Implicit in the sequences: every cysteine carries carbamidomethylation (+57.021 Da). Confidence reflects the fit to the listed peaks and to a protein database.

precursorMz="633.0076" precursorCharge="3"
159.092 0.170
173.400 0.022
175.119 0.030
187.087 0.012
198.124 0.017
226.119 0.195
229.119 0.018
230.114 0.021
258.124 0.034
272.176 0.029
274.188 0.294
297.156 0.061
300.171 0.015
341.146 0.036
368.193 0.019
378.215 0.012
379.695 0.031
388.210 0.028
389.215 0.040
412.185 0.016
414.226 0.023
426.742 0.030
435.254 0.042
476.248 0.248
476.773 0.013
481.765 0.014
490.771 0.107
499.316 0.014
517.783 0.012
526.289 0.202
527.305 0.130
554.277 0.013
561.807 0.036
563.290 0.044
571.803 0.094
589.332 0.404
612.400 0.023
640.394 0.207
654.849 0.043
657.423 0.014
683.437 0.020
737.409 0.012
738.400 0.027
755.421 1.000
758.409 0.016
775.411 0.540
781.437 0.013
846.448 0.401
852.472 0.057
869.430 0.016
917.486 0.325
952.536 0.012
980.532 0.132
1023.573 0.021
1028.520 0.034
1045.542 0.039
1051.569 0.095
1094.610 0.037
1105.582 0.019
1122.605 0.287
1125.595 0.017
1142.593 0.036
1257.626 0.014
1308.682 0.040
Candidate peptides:
1. RAWLLDPQAAWISDVR (prob. 99%)
Modifications: none; Mass error: +0.2 ppm; Intensity explained: 97%; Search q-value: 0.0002; Source protein: SPBc2 prophage-derived glycosyltransferase SunS (sunS1, A0A0D8FWE2); Protein positions: 62-77; Precursor neutral mass: 1896.001 Da; Stretches of unproven order: R1-W3
Marked peaks:
159.092: immonium W
175.119: y1
198.124: int. PQ-CO
226.119: int. PQ
229.119: int. LD
230.114: y4-NH3++
258.124: int. AW
272.176: int. WL-CO
274.188: y2
297.156: int. PQA
300.171: int. WL
341.146: int. DPQ
368.193: int. PQAA
378.215: b6++
379.695: y6-NH3++
388.210: y6++
389.215: y3
412.185: int. DPQA
414.226: b3
426.742: b7++
476.248: y4
481.765: b8-H2O++
490.771: b8++
499.316: a4
526.289: b9++
527.305: b4
554.277: int. PQAAW
561.807: b10++
563.290: y10-NH3++
571.803: y10++
589.332: y5
612.400: a5
640.394: b5
654.849: b11++
737.409: b6-H2O
738.400: b6-NH3
755.421: b6
775.411: y6
846.448: y7
852.472: b7
917.486: y8
952.536: a8
980.532: b8
1023.573: a9
1028.520: y9-NH3
1045.542: y9
1051.569: b9
1094.610: a10
1105.582: b10-NH3
1122.605: b10
1142.593: y10
1257.626: y11
1308.682: b11

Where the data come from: Species: Ferrimicrobium acidiphilum DSM 19497. Recorded for this sample: run type: fraction series; strain: DSM 19497; material: cells; fraction: basic reverse phase fraction 03. Peptides were generated by digestion with trypsin. The instrument was Orbitrap Fusion, and the fragmentation method was HCD.